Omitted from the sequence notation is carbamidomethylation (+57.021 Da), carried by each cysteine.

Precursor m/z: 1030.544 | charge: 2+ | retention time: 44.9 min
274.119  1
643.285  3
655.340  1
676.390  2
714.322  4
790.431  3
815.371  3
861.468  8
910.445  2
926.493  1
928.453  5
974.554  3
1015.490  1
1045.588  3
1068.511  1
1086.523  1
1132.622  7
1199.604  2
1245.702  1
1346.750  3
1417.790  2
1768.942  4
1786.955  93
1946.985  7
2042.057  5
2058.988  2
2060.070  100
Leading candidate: ICPGSQATLSAIANSDTIIK
Conf.: very high
Elemental formula: C87H150N24O31S; Matched intensity: 96%; Bonds covered: 11 of 19; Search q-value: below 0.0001; Residues the ladder does not order: P3-Q6, S15-K20
Interpreted peaks: 274.119 is b2; 643.285 is b6; 676.390 is y6; 714.322 is b7; 790.431 is y7; 815.371 is b8; 861.468 is y8; 910.445 is b9-H2O; 928.453 is b9; 974.554 is y9; 1015.490 is b10; 1045.588 is y10; 1068.511 is b11-H2O; 1086.523 is b11; 1132.622 is y11; 1199.604 is b12; 1245.702 is y12; 1346.750 is y13; 1417.790 is y14; 1768.942 is y18-H2O; 1786.955 is y18; 1946.985 is y19; 2060.070 is precursor

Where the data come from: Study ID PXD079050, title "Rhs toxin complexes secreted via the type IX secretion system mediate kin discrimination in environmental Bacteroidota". Organism of origin: Chryseobacterium nematophagum. Conditions of this sample: material: culture supernatant (secreted proteins); genotype: wild type; time: overnight culture; extract: TCA precipitation. enzyme=trypsin. The experiment used timsTOF HT as its mass spectrometer.